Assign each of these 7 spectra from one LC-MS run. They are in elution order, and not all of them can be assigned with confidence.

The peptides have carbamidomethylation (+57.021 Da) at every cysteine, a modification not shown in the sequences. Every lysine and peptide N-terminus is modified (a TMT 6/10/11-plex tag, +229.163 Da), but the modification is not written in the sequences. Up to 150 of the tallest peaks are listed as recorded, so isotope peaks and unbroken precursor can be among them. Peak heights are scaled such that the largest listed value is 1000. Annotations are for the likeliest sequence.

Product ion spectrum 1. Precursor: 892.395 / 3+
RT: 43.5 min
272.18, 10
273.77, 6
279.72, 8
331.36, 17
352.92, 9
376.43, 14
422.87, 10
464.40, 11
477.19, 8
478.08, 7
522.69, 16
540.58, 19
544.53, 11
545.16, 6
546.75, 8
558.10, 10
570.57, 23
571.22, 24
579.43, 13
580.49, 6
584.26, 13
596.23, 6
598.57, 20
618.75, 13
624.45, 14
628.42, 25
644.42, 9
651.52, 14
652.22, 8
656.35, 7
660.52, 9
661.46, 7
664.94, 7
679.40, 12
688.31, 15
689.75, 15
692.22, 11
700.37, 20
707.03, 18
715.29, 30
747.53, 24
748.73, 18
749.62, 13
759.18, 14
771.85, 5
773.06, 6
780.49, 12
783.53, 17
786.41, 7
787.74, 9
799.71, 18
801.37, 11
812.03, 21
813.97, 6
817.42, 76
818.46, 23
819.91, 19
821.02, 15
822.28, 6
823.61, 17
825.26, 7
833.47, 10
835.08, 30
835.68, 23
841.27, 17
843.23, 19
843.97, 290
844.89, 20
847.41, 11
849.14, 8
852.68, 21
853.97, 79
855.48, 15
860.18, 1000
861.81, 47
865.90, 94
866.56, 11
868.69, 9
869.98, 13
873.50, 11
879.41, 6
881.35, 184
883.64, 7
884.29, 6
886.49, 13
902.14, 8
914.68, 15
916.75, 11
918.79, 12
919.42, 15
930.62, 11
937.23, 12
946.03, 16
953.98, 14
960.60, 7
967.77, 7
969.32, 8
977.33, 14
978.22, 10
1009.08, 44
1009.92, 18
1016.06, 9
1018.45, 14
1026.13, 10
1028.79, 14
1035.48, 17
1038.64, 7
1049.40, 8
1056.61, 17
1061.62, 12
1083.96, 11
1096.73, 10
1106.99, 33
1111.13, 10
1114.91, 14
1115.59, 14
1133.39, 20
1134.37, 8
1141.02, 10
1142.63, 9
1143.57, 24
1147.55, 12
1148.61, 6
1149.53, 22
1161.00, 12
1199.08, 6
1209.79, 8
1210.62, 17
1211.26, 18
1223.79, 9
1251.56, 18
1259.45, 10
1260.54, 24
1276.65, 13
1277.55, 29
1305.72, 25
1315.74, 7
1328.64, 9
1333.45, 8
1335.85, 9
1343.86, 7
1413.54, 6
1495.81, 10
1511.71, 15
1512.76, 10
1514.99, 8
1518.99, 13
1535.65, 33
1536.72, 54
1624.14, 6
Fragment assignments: 628.42 y8^2, 817.42 y5, 818.46 y5 M+1, 860.18 parent-H3PO4^3, 881.35 b15-H3PO4^2, 1106.99 b18^2, 1535.65 b13
Sequence: AEEEGGSEEEGSDRS[+79.9663]PQESK (prob. 0.98)
Molecular formula: C98[13C]8H170N27[15N]2O49P
Monoisotopic mass: 2674.1649 Da
Share of listed intensity explained: 37%
Residues whose order the peaks leave open: A1-S12, R14-S15, P16-E18, S19-K20

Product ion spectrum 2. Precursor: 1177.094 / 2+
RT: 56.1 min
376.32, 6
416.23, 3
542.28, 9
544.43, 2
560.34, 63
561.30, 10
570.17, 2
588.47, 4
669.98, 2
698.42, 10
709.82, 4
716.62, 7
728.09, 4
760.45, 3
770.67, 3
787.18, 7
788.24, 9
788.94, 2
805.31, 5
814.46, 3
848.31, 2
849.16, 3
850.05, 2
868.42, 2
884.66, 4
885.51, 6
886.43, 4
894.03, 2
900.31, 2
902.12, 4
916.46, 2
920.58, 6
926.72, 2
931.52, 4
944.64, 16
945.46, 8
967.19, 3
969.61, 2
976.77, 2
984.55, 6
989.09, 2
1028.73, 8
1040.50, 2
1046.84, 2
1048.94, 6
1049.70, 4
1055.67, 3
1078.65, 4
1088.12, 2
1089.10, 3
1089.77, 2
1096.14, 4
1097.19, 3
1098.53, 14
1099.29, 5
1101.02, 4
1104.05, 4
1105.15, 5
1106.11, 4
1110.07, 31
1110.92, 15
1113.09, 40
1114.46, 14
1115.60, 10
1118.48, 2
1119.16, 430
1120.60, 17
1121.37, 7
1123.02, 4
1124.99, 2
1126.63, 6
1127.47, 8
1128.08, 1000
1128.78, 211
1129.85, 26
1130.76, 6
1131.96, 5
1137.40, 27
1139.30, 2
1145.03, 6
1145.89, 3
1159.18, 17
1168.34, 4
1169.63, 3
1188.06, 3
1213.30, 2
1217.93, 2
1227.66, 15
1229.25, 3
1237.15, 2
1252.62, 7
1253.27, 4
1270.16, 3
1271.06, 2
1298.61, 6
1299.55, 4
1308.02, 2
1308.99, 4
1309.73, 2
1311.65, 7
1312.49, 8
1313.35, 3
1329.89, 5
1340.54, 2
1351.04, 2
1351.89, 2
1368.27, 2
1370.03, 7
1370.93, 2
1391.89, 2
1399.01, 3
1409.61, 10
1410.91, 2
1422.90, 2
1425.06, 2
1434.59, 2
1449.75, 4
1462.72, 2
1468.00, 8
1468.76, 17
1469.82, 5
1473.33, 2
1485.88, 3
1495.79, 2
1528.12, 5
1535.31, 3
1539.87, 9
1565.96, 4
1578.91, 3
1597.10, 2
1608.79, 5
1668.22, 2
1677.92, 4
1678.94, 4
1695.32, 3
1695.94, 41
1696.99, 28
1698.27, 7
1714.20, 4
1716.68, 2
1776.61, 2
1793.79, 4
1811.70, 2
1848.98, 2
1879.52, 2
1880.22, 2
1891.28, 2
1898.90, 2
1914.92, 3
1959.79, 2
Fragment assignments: 1128.08 parent-H3PO4^2, 1695.94 b16-H3PO4, 1696.99 b16-H3PO4 M+1
Sequence: GEATAERPGEAAVASS[+79.9663]PSK (prob. 0.75); else GEATAERPGEAAVAS[+79.9663]SPSK (prob. 0.10)
Positional isomers that this scan does not fully resolve.

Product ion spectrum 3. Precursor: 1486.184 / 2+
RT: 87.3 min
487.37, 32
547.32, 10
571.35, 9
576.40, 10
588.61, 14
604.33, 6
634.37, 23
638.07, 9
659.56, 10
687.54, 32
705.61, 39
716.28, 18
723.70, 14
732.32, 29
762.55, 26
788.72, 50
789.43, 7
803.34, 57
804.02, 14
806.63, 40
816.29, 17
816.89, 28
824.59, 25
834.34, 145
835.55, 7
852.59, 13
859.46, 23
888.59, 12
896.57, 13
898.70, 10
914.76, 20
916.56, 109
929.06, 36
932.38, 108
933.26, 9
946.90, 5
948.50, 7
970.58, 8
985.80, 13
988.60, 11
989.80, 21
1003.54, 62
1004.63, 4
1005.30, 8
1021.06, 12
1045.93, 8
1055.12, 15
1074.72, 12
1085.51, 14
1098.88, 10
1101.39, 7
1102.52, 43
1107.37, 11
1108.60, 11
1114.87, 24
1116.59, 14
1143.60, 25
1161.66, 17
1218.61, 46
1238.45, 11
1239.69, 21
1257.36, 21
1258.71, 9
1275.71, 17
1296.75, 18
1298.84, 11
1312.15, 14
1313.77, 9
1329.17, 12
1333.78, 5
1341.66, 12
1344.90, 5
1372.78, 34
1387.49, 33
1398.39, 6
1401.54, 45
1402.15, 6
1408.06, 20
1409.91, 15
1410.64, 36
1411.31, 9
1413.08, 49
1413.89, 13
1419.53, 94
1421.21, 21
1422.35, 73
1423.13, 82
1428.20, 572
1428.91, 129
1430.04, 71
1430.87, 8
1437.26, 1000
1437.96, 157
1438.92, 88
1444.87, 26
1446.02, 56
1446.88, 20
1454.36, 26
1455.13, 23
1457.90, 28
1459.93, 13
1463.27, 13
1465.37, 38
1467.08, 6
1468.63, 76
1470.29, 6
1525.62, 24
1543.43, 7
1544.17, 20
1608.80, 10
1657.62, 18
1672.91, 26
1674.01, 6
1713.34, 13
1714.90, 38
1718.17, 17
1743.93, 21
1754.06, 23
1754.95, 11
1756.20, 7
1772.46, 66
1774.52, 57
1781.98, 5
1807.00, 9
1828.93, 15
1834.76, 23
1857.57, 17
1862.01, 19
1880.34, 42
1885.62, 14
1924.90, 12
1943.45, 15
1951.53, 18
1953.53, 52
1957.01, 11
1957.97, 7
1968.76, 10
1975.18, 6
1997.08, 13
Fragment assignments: 487.37 b3-H3PO4, 634.37 b4-H3PO4, 732.32 b4, 762.55 y7, 803.34 b5, 834.34 b6-H3PO4, 859.46 y8, 916.56 y9, 932.38 b6, 933.26 b6 M+1, 1003.54 y10, 1004.63 y10 M+1, 1102.52 b10-H3PO4, 1218.61 y13, 1372.78 y15, 1387.49 b15-H3PO4, 1410.64 b14-H2O, 1437.26 parent-H3PO4^2, 1714.90 y21
Sequence: TS[+79.9663]SFAEPGGGGGGGGGGPGGSASGPGGTGGGK (prob. 0.45); else TSS[+79.9663]FAEPGGGGGGGGGGPGGSASGPGGTGGGK (prob. 0.45); else T[+79.9663]SSFAEPGGGGGGGGGGPGGSASGPGGTGGGK (prob. 0.10)
Positional isomers that this scan does not fully resolve.

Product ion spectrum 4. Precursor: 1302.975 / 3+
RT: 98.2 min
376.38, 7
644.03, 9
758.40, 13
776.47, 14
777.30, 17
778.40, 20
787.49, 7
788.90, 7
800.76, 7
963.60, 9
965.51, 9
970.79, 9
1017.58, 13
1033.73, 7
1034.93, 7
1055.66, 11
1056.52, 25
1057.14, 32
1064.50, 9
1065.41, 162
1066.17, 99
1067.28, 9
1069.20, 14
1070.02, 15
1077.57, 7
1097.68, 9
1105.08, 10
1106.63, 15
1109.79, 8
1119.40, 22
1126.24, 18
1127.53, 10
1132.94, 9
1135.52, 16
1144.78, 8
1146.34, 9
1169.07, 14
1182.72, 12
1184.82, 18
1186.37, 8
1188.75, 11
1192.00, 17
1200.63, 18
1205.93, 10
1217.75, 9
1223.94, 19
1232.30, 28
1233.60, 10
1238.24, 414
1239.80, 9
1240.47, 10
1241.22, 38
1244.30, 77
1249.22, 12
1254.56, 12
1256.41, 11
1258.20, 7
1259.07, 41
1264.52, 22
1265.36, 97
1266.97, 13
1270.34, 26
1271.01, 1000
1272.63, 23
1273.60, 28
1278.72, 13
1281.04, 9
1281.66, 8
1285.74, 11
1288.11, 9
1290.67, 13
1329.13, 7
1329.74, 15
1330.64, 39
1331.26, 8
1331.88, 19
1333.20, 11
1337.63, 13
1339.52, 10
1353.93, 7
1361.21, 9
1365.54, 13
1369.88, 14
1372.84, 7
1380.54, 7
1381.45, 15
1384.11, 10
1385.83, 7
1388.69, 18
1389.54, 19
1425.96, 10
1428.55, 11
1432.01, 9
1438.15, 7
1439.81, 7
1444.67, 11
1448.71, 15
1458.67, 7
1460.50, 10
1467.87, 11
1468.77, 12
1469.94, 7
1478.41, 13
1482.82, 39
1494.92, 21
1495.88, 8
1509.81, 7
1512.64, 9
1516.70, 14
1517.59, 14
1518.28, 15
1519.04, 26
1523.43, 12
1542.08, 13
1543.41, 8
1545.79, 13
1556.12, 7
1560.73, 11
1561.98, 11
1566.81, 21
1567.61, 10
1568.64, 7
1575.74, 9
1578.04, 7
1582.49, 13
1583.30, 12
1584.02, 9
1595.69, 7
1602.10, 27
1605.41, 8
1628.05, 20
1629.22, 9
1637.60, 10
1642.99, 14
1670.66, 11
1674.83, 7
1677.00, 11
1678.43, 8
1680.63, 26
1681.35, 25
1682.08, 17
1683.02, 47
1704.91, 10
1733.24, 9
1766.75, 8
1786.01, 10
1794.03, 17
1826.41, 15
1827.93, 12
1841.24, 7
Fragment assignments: 1065.41 y16^2, 1265.36 b8-NH3, 1270.34 parent-H3PO4^3, 1602.10 b24^2, 1680.63 b12-H3PO4
Sequence: KAEGAGT[+79.9663]EEEGT[+79.9663]PKESEPQAAADATEVK (prob. 0.85); else another sequence or form (prob. 0.15)
Molecular formula: C148[13C]16H270N36[15N]4O64P2
Monoisotopic mass: 3905.8996 Da
Share of listed intensity explained: 9%
Residues whose order the peaks leave open: K1-T12, P13-A24, T25-K28

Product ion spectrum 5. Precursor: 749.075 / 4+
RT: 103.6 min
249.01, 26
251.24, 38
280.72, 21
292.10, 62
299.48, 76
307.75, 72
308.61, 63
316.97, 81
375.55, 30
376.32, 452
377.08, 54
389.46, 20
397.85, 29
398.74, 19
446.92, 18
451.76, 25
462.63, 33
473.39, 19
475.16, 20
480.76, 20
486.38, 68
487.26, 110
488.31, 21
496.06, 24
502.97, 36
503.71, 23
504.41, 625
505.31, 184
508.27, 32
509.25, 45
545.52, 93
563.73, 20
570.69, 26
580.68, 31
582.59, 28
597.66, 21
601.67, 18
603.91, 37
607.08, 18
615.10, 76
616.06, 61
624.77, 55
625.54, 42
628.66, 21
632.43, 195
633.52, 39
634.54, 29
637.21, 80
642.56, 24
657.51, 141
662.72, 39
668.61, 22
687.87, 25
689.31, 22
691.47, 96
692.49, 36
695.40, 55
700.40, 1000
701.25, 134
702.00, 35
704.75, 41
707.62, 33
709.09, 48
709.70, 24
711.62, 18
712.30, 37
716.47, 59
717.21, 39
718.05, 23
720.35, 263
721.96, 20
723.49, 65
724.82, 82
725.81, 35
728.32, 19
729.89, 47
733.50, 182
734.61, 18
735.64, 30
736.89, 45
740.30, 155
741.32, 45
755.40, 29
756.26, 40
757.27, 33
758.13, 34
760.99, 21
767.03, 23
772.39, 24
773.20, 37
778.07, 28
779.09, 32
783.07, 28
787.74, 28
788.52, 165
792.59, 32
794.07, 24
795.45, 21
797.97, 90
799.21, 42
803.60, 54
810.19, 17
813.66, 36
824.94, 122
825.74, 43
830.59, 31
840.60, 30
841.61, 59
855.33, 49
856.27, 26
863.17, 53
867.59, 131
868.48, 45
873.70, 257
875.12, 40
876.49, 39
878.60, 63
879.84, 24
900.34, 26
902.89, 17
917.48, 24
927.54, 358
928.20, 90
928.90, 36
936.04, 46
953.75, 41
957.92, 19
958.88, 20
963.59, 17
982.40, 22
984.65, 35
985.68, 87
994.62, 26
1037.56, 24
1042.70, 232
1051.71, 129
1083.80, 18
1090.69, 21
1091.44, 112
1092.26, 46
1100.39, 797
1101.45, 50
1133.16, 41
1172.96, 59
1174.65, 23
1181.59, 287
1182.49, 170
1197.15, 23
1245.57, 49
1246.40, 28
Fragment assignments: 316.97 y3^2, 376.32 y1, 487.26 y2-NH3, 488.31 y2-NH3 M+1, 504.41 y2, 505.31 y2 M+1, 632.43 y3, 633.52 y3 M+1, 657.51 b7^2 or b2-NH3, 724.82 parent-H3PO4^4, 795.45 y4, 878.60 b11-H3PO4^2, 927.54 b11^2, 936.04 b12-H3PO4^2, 1042.70 b13^2, 1100.39 b14^2, 1181.59 b15^2
Sequence: KSLDS[+79.9663]DES[+79.9663]EDEDDDYQQK (prob. 0.55); else KS[+79.9663]LDSDES[+79.9663]EDEDDDYQQK (prob. 0.30); else KS[+79.9663]LDS[+79.9663]DESEDEDDDYQQK (prob. 0.15)
Positional isomers that this scan does not fully resolve.

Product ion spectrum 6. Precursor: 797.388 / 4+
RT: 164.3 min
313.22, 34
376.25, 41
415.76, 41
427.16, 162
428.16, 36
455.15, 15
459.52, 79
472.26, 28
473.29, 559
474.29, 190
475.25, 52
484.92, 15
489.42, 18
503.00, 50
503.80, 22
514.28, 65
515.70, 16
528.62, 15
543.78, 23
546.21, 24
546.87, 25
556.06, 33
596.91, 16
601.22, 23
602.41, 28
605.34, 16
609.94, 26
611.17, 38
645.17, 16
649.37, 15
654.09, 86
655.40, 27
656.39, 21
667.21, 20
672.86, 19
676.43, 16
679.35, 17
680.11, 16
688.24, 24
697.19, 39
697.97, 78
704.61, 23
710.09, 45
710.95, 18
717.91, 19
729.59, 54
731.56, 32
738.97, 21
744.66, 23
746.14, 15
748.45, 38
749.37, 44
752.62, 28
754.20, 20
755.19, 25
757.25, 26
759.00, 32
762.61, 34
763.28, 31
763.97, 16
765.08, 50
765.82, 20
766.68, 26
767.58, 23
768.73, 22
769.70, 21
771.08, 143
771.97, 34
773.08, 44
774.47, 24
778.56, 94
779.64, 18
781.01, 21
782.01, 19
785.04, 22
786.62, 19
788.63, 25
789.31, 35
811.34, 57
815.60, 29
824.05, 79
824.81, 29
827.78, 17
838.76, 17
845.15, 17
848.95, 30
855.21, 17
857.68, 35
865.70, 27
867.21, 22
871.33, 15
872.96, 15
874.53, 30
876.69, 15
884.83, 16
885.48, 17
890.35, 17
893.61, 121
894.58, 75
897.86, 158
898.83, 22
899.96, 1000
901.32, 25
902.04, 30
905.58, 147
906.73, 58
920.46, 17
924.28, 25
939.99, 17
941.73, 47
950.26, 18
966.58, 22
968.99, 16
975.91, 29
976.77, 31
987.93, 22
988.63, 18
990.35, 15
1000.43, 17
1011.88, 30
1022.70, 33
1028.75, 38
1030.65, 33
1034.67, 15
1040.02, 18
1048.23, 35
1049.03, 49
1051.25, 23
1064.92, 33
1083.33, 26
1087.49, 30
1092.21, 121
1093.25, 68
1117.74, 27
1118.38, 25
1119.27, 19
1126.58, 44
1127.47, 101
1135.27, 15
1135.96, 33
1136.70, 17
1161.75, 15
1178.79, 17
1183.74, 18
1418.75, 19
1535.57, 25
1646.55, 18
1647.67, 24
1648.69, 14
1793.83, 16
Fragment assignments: 376.25 y1, 473.29 y2, 474.29 y2 M+1, 654.09 y8^2, 749.37 b5, 771.08 y10^2, 897.86 b13^2, 1092.21 b17^2
Sequence: GLFSDEEDS[+79.9663]EDLFSSQSSSKPK (prob. 0.55); else GLFS[+79.9663]DEEDSEDLFSSQSSSKPK (prob. 0.35); else GLFSDEEDSEDLFS[+79.9663]SQSSSKPK (prob. 0.05)
Positional isomers that this scan does not fully resolve.

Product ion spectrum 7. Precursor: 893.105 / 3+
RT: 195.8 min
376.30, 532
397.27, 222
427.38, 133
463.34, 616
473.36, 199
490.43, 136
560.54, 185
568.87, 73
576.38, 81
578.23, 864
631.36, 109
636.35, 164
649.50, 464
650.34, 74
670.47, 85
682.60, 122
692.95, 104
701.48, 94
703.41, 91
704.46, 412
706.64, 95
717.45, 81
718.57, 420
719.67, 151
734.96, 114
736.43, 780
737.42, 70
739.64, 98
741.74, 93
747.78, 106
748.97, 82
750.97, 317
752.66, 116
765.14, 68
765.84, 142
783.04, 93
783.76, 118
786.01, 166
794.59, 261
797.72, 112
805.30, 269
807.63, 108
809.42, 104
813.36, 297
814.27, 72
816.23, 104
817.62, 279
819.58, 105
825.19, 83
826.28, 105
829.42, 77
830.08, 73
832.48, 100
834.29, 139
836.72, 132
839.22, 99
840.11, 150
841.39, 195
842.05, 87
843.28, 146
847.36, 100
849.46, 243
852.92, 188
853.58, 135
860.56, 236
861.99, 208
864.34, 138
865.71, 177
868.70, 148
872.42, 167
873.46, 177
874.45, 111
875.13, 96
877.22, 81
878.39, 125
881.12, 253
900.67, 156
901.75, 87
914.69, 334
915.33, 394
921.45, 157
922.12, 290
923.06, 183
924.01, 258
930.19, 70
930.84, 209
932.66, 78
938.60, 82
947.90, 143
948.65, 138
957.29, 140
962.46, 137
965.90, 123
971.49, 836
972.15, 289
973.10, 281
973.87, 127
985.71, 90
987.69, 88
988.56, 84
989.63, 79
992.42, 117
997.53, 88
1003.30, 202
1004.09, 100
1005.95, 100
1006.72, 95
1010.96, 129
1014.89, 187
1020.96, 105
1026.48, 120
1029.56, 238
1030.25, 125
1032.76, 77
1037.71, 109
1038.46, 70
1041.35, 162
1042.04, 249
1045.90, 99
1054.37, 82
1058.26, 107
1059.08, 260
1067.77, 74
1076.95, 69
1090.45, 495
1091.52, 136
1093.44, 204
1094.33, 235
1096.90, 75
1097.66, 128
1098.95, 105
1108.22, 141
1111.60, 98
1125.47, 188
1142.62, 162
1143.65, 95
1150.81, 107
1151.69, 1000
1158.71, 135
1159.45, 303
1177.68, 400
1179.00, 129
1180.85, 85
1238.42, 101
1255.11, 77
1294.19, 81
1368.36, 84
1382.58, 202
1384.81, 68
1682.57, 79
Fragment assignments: 376.30 y1, 397.27 b1, 463.34 y2, 578.23 y3, 649.50 y4, 650.34 y4 M+1, 670.47 b11-H3PO4^2, 704.46 b4, 734.96 b12-H3PO4^2, 736.43 y5, 737.42 y5 M+1, 750.97 y11^2, 794.59 y12^2, 817.62 b5, 832.48 y6-NH3 or b13-H2O^2, 841.39 b13^2, 849.46 y6, 915.33 b14^2, 971.49 b15^2, 987.69 y16^2, 1059.08 b18-H3PO4^2, 1090.45 b8, 1091.52 b8 M+1, 1108.22 b18^2, 1111.60 y8, 1151.69 b19^2, 1177.68 b9
Sequence: S[+79.9663]PPLLGSESPYEDFLSADSK (prob. 0.95)
Molecular formula: C111[13C]8H184N23[15N]2O42P
Monoisotopic mass: 2676.2977 Da
Share of listed intensity explained: 36%
Residues whose order the peaks leave open: P2-L4, G6-E8, P10-E12

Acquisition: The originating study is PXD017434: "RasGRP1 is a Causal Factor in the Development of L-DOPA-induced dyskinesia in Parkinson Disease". Sampled organism(s): Mus musculus. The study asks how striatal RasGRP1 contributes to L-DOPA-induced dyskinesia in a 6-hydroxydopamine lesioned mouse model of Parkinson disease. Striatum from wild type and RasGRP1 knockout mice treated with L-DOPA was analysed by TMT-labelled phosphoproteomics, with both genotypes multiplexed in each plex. Striatum lysed in RIPA, acetone precipitated, reduced/alkylated, trypsin digested, TMT labelled and pooled; phosphopeptides enriched with Fe-NTA; nanoLC on PepMap C18 (240 min gradient), Orbitrap Fusion SPS-MS3. Sample details: material: striatum; treatment: L-DOPA; extract: phosphopeptide enrichment (Fe-NTA). Enzyme used for proteolysis: trypsin. The measurements used Orbitrap Fusion as the mass spectrometer and CID for fragmentation. The fragment scans are low resolution (about ±0.5 m/z).